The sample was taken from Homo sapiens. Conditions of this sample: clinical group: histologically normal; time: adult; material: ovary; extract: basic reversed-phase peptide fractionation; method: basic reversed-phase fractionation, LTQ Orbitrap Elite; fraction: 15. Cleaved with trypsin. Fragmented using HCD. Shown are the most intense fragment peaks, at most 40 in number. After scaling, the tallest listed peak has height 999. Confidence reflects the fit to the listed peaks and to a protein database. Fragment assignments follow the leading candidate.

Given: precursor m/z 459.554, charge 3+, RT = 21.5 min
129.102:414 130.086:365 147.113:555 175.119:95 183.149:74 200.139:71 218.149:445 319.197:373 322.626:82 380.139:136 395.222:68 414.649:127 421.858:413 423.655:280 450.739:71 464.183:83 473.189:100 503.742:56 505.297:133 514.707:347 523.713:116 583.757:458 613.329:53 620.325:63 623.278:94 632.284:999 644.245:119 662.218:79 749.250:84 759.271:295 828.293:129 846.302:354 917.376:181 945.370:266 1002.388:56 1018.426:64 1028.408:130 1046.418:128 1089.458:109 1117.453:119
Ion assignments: 147.11 y1 +K, 218.15 y2 +A, 319.20 y3 +T, 505.30 y5 +SV, 620.33 y6 +D, 503.74 y9²⁺ +RDD, 583.76 y10²⁺ +C[Carbamidomethyl], 632.28 y11²⁺ +P, 421.86 y11³⁺, 129.10 y1-H2O, 130.09 y1-NH3, 200.14 y2-H2O, 623.28 y11-H2O²⁺, 183.15 a2, 644.25 internal PC[Carbamidomethyl]RDD, 759.27 internal PC[Carbamidomethyl]RDDD
Call: LPC[Carbamidomethyl]RDDDSVTAK
Match confidence: confident
Lower-ranked matches: none close
Formula: C55H93N17O22S; Source protein: ARF GTPase-activating protein GIT2 (GIT2, Q14161); Species: Homo sapiens; Order not fixed by the main ion series: R4-D6, S8-V9